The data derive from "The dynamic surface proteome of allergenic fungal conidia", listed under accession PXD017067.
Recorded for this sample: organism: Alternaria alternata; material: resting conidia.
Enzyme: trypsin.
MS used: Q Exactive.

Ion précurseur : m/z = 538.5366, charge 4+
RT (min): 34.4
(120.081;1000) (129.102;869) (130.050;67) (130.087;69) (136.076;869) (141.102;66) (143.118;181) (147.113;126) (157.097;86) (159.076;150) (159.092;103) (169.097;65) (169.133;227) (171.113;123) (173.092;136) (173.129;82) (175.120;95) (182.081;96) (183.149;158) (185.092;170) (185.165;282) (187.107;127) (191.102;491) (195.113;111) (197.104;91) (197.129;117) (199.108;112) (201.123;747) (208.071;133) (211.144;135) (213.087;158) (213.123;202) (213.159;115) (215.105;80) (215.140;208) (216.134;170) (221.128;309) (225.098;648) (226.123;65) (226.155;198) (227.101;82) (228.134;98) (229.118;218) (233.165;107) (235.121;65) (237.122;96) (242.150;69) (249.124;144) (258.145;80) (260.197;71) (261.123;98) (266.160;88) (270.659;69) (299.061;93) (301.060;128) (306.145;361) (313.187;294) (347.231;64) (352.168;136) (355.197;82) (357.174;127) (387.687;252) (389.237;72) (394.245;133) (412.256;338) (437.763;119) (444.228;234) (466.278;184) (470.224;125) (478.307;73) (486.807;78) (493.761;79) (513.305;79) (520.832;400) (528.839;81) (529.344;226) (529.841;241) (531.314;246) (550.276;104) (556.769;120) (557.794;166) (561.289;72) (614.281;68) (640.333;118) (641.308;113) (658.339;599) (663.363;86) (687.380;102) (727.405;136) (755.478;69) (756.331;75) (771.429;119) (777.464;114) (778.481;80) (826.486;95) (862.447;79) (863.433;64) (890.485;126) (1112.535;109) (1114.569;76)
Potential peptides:
#1 SHPFPHALVAGIETYPSKVT, probability 90%
Chemical formula: C100H151N25O28
Error: +0.6 ppm
Matched intensity: 33%
Bond coverage: 8 of 19
Neutral mass: 2150.117 Da
Termini: one end was not made by the enzyme
Order taken from the database: S1-H2, P3-H6, A10-G11, I12-Y15, P16-S17, K18-T20
Fragment ions:
  120.08 imm F
  136.08 imm Y
  197.10 a2
  201.12 y2-H2O
  225.10 b2
  228.13 internal VAG
  242.15 internal AGI
  266.16 y5^2
  313.19 internal PSK
  347.23 y3
  352.17 b6^2
  387.69 b7^2
  412.26 internal PSKV
  444.23 b8^2
  493.76 b9^2
  513.31 y5-H2O
  531.31 y5
  550.28 internal PFPHA
  557.79 b11^2
  663.36 internal PFPHAL
  1114.57 b11